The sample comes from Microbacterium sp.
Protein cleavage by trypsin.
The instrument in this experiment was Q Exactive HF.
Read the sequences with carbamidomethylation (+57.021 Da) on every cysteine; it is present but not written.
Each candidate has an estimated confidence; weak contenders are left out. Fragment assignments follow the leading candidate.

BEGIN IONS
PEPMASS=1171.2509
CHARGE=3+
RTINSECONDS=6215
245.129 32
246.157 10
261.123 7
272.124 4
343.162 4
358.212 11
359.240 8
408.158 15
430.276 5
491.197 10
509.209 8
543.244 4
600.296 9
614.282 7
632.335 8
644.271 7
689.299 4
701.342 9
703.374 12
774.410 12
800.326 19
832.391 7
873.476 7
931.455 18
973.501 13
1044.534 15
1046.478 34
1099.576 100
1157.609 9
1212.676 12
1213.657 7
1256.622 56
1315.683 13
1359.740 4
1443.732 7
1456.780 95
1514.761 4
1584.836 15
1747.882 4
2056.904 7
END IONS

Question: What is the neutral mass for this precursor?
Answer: Take the m/z, subtract 1.00728, multiply what remains by 3, and you get 3510.731 Da.

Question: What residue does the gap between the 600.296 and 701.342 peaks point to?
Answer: The gap equals 101.046 and corresponds to threonine (T), which has a residue mass of 101.048.

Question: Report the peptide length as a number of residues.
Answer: Peptide length = 32 residues.

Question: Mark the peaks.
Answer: 246.157 [y_2]; 632.335 [y_6]; 703.374 [y_7]; 774.410 [y_8]; 873.476 [y_9]; 1099.576 [y_11]; 1212.676 [y_12]; 1359.740 [y_13]; 1456.780 [y_14]; 1584.836 [y_15]; 1747.882 [y_16]; 600.296 [b_6]; 701.342 [b_7]; 832.391 [b_8]; 931.455 [b_9]; 1046.478 [b_10]; 1256.622 [b_12]; 245.129 [internal PF]; 261.123 [internal PY]; 358.212 [internal PFL]; 408.158 [internal PYM[Oxidation]]; 509.209 [internal PYM[Oxidation]T]; 800.326 [internal PYM[Oxidation]TYQ]

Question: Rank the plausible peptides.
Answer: KGEADVTMVDPLPYM[Oxidation]TYQPFLPEVAAGSIEAR, probable
Likely also present: AAEAEAAAGEDFGGQSFTSEAAGAGTLADDEALAALR, charge 3, m/z 1171.21; its peaks: 272.124 [b_3]; 343.162 [b_4]; 359.240 [y_3]; 430.276 [y_4]; 543.244 [b_6]; 614.282 [b_7]; 973.501 [y_9]; 1044.534 [y_10]; 1157.609 [y_11]; 1315.683 [y_13]